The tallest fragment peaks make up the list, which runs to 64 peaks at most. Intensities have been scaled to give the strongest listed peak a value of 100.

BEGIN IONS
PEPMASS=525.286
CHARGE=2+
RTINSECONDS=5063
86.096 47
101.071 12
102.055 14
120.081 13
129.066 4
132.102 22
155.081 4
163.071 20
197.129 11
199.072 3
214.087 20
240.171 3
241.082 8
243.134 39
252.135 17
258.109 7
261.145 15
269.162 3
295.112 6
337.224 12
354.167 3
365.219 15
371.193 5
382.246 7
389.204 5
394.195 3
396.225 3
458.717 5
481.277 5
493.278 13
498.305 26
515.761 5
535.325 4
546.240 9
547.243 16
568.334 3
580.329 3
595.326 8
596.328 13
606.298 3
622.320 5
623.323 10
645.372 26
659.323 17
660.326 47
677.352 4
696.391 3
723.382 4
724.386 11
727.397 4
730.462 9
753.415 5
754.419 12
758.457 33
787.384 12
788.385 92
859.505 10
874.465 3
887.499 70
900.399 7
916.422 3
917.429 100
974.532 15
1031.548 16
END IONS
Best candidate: RLIDFLESG - very high
Monoisotopic mass: 1048.5553 Da
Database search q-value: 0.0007
Protein: Probable ATP-dependent RNA helicase DDX17 (DDX17, Q92841)
Organism: Homo sapiens
Neutral mass: 1048.557 Da
Peak labels:
163.07,y2
498.31,b4
645.37,b5
758.46,b6
887.50,b7
974.53,b8
481.28,b4-NH3
730.46,a6
859.51,a7
86.10,Imm-L/I
102.06,Imm-E
120.08,Imm-F
Probably co-isolated: FM(ox)PPGLQEL, charge 2, m/z 524.26; its peaks: y1 132.10, y2 261.15, b2 295.11, y3 389.20, b5 546.24, b6 659.32, y7 753.42, b7 787.38, b8 916.42

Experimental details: Derived from Homo sapiens. The sample: run type: fraction series; strain: SK-N-MC expressing HLA-A*02:01; material: cells; health: Ewing sarcoma; treatment: untreated; extract: HLA class I peptides (bb7.2 immunoprecipitation); fraction: 8. These peptides were analyzed without prior protease digestion. Spectra from Orbitrap Fusion.